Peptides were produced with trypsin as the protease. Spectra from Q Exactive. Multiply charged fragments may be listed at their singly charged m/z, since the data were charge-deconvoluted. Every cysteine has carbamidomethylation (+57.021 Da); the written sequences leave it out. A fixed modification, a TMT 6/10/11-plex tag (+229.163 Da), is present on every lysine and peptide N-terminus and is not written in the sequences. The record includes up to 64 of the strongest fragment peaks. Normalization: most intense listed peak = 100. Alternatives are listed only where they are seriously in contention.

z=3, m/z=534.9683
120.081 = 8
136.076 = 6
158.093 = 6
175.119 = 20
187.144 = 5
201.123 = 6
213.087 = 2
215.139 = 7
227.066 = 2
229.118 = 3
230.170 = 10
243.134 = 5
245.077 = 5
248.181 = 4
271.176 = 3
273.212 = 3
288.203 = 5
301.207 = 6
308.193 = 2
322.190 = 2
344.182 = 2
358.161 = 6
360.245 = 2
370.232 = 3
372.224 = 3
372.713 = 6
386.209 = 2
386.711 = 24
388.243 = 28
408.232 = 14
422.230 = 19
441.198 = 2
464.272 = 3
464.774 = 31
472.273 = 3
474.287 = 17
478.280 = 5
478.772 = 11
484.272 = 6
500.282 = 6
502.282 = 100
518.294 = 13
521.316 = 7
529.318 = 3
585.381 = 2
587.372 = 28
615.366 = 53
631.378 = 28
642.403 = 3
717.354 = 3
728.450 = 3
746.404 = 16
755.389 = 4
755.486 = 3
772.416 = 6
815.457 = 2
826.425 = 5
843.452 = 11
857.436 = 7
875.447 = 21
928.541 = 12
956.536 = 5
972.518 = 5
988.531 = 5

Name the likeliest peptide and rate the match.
{"ASNILEDLETLR": 0.99}

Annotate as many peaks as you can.
y1-17 (158.09) | y1 (175.12) | int TL-28 (187.14) | int DL-28 (201.12) | int TL (215.14) | int ED-18 (227.07) | int DL (229.12) | whole tag (230.17) | int LE (243.13) | int ED (245.08) | y2-17 (271.18) | a1 (273.21) | y2 (288.20) | b1 (301.21) | int LET (344.18) | int LED (358.16) | a2 (360.25) | b2-18 (370.23) | y3-17 (372.22) | b2 (388.24) | a3 (474.29) | b3-18 (484.27) | y4-18 (500.28) | b3 (502.28) | y4 (518.29) | a4 (587.37) | b4 (615.37) | y5 (631.38) | b5 (728.45) | y6 (746.40) | y7-18 (857.44) | y7 (875.45) | b7 (972.52) | y8 (988.53)